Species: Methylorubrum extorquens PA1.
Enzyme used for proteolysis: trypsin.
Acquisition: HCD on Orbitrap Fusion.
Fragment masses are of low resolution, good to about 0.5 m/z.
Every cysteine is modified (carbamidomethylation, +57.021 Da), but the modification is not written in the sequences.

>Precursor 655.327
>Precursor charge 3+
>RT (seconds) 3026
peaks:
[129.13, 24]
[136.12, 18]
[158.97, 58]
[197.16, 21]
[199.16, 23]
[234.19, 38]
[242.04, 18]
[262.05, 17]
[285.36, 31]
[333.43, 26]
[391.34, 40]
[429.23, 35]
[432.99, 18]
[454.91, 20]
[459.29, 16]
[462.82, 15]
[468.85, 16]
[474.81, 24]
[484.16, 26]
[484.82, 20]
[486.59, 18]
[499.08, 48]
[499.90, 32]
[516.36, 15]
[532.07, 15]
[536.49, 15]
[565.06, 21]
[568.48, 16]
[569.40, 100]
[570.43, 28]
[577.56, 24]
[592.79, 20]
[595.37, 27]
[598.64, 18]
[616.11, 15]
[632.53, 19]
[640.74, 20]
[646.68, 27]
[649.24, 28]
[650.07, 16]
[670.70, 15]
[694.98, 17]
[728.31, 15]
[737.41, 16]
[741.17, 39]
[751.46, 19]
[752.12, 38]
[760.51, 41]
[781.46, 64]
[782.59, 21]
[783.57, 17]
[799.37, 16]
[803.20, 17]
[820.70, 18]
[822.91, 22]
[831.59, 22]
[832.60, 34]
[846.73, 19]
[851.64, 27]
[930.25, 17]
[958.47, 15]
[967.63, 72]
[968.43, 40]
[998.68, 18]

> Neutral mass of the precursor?
Applying (m/z − 1.00728) × 3 yields 1962.959 Da.

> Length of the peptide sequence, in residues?
Residue count: 18.

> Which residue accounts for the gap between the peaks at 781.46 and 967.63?
Subtraction gives 186.17, which matches the residue mass of tryptophan (W) (186.08).

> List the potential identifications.
GRPGVQADWPTDDPPLSR, 99%

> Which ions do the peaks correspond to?
* 158.97 = immonium W
* 197.16 = b2-NH3
* 234.19 = b5++
* 262.05 = y2
* 285.36 = y5++
* 391.34 = b8++
* 484.16 = b9++
* 499.08 = y9++
* 569.40 = y5
* 570.43 = y5 isotope
* 592.79 = y10++
* 595.37 = b6
* 781.46 = b8
* 782.59 = b8 isotope
* 799.37 = y7
* 967.63 = b9
* 968.43 = b9 isotope